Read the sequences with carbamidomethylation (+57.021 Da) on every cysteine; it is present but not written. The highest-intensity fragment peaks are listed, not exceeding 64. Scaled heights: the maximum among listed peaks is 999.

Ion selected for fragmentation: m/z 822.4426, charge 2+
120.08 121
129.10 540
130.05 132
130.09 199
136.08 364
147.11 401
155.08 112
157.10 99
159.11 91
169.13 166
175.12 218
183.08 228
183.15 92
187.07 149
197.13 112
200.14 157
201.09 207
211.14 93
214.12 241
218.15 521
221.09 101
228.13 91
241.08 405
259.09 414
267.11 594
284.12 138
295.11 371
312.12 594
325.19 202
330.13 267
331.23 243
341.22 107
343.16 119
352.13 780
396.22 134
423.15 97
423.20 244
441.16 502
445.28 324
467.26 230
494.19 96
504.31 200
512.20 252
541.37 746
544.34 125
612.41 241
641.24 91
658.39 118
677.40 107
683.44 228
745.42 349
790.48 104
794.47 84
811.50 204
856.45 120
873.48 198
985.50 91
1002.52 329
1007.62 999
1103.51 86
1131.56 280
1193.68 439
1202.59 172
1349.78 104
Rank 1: MYGVGEPVQAAPIIAK (99%)
Mods: none; Molecular formula: C75H122N18O21S; Intensity explained: 59%; Observed mass: 1642.871 Da; Order not fixed by the main ion series: M1-Y2, G5-E6, P7-V8, P12-I13
Fragment assignments: y10 = 1007.62; b3 = 352.13; y5 = 541.37; a2 = 267.11; y1-18 = 129.10; y2 = 218.15; y12 = 1193.68; y1 = 147.11; b2 = 295.11; immonium Y = 136.08; y3 = 331.23; y6 = 612.41; int(GVG) = 214.12; int(PVQAA) = 467.26; y7 = 683.44; y8 = 811.50; int(PVQ) = 325.19; y10^2 = 504.31; y1-17 = 130.09; int(PV-28) = 169.13; y2-18 = 200.14; int(GE) = 187.07; int(GEP) = 284.12; int(PVQA) = 396.22; int(GVGE) = 343.16; int(PV) = 197.13; y14 = 1349.78; int(YG) = 221.09; int(GV) = 157.10; int(PI) = 211.14; int(PI-28) = 183.15; int(VQ) = 228.13; b11 = 1103.51; y8-17 = 794.47

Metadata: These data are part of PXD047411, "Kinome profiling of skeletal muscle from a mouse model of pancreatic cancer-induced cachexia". Sample from Mus musculus. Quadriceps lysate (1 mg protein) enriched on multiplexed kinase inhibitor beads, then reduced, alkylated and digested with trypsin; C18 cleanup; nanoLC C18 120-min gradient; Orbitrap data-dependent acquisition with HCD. Sample details: strain: C57BL/6J; material: quadriceps muscle; extract: multiplexed kinase inhibitor bead enrichment. The proteins had been digested by trypsin. The instrument in this experiment was Q Exactive HF; ions were fragmented by HCD.